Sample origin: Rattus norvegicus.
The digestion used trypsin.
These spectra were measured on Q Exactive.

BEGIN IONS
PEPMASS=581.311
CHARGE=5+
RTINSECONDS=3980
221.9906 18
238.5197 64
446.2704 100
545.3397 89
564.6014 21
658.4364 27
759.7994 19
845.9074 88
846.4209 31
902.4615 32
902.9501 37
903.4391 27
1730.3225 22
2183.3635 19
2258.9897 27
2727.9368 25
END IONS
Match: RPC[Carbamidomethyl]FEHLKADTTYALPSVSALVSALR (0.60)
Observed mass: 2901.519 Da
Fragment matches: 446.2704 y4 | 545.3397 y5 | 658.4364 y6 | 845.9074 b14^2+ | 902.4615 b15^2+